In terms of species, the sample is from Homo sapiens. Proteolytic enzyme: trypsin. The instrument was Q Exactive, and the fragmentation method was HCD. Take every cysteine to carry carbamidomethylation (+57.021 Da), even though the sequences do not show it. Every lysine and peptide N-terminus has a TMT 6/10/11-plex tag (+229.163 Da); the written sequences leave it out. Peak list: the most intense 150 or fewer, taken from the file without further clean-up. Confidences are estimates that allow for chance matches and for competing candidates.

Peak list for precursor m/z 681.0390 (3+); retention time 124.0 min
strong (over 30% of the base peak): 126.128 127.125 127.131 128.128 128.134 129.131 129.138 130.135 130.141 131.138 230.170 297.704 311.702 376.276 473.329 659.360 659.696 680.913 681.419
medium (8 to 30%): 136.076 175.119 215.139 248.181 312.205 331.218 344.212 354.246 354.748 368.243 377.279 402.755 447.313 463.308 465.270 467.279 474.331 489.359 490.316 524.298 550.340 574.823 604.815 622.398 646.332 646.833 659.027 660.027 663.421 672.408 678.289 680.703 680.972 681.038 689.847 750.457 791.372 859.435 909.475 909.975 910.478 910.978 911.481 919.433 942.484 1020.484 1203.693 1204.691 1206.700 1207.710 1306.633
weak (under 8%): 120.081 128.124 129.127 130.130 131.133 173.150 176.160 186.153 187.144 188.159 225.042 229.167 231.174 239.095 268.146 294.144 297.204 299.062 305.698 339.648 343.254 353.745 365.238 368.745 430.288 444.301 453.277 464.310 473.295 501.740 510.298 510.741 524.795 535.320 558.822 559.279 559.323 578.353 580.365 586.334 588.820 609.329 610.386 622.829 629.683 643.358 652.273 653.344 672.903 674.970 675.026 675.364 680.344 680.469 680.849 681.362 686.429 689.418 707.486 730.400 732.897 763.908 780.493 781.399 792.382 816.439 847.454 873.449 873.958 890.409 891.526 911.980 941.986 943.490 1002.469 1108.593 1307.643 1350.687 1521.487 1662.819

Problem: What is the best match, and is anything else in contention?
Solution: CQCLQTLQGIHPK
Confidence: 0.99
Runners-up: n/a

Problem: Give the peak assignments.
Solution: 376.28 y1, 473.33 y2, 610.39 y3, 305.70 y3^2, 780.49 y5, 678.29 b3, 791.37 b4, 919.43 b5, 1020.48 b6, 891.53 y6-17, 1002.47 b6-18, 681.04 precursor^3, 230.17 whole tag, 126.13 reporter, 127.13 reporter, 127.13 reporter, 128.12 reporter, 128.13 reporter, 128.13 reporter, 129.13 reporter, 129.13 reporter, 129.14 reporter, 130.13 reporter, 130.14 reporter, 130.14 reporter, 131.13 reporter, 131.14 reporter, 231.17 whole tag+i, 377.28 y1+i, 474.33 y2+i, 792.38 b4+i

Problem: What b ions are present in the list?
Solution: b3, b4, b5 and b6.

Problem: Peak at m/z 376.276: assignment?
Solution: At m/z 376.276 the ion is y1, which denotes the last residue (K), charge 1+.

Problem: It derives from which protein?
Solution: Growth-regulated alpha protein (CXCL1, P09341), residues 43 to 55.

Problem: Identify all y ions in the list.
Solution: y1, y2, y3 and y5.